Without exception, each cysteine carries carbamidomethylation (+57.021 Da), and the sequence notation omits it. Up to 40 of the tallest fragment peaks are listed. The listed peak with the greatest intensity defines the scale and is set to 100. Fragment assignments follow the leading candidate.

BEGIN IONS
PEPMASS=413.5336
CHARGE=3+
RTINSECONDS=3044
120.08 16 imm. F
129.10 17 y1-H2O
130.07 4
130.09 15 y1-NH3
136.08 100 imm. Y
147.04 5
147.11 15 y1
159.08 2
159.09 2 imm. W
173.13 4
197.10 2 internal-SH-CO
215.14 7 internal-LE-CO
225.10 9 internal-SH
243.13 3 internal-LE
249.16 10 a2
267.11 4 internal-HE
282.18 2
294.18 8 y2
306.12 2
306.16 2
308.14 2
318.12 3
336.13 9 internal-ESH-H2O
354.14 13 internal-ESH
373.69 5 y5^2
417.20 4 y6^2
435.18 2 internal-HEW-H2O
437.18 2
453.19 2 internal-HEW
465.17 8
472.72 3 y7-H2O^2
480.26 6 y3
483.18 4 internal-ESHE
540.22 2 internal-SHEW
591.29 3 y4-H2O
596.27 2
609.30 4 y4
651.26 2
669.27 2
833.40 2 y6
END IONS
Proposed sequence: YLESHEWFK, 99%
Chemical formula: C60H79N13O16
Monoisotopic mass: 1237.5768 Da
Precursor mass error: +1.8 ppm
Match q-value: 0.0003
Taxon: Treponema denticola

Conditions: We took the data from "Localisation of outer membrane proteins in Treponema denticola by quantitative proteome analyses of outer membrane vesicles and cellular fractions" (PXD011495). The sample originates from Treponema denticola ATCC 35405. Sample details: strain: ATCC 35405. The proteins had been digested by trypsin. The measurements used Q Exactive as the mass spectrometer and HCD for fragmentation.